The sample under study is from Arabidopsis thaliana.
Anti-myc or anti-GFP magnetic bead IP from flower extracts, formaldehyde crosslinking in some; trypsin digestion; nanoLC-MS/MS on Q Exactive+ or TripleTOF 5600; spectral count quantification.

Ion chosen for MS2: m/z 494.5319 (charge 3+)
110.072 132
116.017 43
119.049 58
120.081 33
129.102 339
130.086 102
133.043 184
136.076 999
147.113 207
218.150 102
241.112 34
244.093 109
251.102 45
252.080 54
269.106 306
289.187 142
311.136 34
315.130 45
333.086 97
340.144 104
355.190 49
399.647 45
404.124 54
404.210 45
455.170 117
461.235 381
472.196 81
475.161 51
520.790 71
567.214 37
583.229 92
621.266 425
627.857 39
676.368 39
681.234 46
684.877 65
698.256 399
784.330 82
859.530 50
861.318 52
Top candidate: MHADQDYC(+57.02)GDAAK (0.99)
Modified residues: carbamidomethylation on C8
Taxon: Arabidopsis thaliana
Precursor neutral mass: 1480.574 Da
Peaks accounted for:
110.072: immonium H
129.102: y1-H2O
130.086: y1-NH3
133.043: immonium C(cam)
136.076: immonium Y
147.113: y1
218.150: y2
241.112: a2
244.093: int. DQ
269.106: b2
289.187: y3
311.136: y6++
315.130: int. ADQ
333.086: int. C(+57.02)GD
340.144: b3
404.124: int. C(+57.02)GDA
404.210: y4
455.170: b4
461.235: y5
583.229: b5
621.266: y6
681.234: b6-NH3
698.256: b6
784.330: y7
861.318: b7